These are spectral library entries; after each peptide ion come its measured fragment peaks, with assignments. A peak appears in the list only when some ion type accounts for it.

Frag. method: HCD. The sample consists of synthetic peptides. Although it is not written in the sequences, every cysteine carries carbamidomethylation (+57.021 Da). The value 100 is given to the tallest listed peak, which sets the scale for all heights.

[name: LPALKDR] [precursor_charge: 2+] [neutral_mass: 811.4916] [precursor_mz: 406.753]
#Ion m/z	rel_int %	ion
141.102	2	internal PA-28
169.097	4	internal PA
175.119	4	y1
183.149	5	a2
211.144	4	b2
282.181	3	b3
290.145	1	y2
301.685	4	y5^2
350.211	100	y6^2
397.748	4	precursor-18^2
418.241	5	y3
531.325	9	y4
602.362	19	y5
699.415	11	y6
Confidence: confident

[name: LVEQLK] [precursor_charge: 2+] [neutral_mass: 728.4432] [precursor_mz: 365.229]
#Ion m/z	rel_int %	ion
101.071	1	Imm-Q
102.055	3	Imm-E
129.102	13	y1-18
130.087	4	y1-17
147.113	14	y1
185.165	88	a2
213.160	18	b2
242.186	4	y2-18
260.197	25	y2
308.685	2	y5^2
353.182	3	internal EQL-18
357.176	17	internal VEQ
370.245	6	y3-18
371.190	4	internal EQL
388.255	10	y3
442.264	1	a4
470.262	3	b4
499.287	39	y4-18
517.298	100	y4
616.366	82	y5
Confidence: confident